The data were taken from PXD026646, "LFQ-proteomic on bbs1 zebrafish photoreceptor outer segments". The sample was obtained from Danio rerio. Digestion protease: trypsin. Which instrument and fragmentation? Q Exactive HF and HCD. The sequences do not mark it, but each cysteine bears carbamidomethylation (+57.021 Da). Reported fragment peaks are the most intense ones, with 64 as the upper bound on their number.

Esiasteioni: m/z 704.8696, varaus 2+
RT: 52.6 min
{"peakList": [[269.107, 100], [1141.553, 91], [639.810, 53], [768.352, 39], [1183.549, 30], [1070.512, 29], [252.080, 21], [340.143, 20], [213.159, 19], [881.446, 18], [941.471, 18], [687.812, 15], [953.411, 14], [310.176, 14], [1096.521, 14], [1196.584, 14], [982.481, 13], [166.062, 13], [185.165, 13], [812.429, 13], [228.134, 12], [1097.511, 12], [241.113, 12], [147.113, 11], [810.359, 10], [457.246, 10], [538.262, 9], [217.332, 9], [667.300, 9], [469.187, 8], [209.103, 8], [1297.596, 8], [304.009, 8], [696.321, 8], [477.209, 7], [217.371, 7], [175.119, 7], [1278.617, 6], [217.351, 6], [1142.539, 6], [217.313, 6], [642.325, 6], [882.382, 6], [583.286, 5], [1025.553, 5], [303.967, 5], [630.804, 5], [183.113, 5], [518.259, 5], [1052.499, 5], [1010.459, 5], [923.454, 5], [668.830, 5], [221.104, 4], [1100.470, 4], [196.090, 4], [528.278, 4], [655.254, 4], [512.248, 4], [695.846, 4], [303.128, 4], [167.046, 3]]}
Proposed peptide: IVVSSIYEGGAADK, probable
Modifications: none; Backbone bonds with an ion: 6 of 13; Source protein: Harmonin isoform X1 (ush1c, A0AC58IVI5); Observed mass: 1407.725 Da
Interpreted peaks: 147.11 = y1; 185.17 = a2; 213.16 = b2; 518.26 = y6; 639.81 = y13-NH3++; 810.36 = y8; 923.45 = y9; 1097.51 = y11; 1196.58 = y12; 1278.62 = y13-NH3
Probably co-isolated: MHAEEGLNAFYK, charge 2, m/z 705.33; its peaks: 269.11 = b2; 310.18 = y2; 340.14 = b3; 457.25 = y3; 469.19 = b4; 528.28 = y4; 642.33 = y5; 655.25 = b6; 812.43 = y7; 882.38 = b8; 941.47 = y8; 953.41 = b9; 1070.51 = y9; 1141.55 = y10